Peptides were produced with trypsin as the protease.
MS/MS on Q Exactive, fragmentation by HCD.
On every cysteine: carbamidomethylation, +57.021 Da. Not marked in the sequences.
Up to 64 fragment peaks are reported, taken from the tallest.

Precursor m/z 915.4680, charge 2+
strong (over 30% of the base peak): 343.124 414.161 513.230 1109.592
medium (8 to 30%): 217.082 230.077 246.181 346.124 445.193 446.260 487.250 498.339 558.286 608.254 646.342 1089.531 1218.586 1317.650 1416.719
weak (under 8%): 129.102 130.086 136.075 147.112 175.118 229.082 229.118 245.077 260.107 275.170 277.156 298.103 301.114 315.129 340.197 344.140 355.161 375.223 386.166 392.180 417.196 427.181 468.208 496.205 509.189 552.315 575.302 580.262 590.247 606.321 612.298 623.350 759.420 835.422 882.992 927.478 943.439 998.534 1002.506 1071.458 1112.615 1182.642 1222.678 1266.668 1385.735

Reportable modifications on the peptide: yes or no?
No.

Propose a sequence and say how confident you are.
TDEVYIPLNNIAPDQK 0.99

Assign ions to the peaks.
129.102: y1-H2O
130.086: y1-NH3
136.075: imm Y
147.112: y1
217.082: b2
275.170: y2
346.124: b3
392.180: int EVY
417.196: a4
427.181: b4-H2O
445.193: b4
487.250: y4
552.315: int PLNNI
558.286: y5
580.262: a5
590.247: b5-H2O
608.254: b5
623.350: int PLNNIA
1109.592: y10
1222.678: y11
1385.735: y12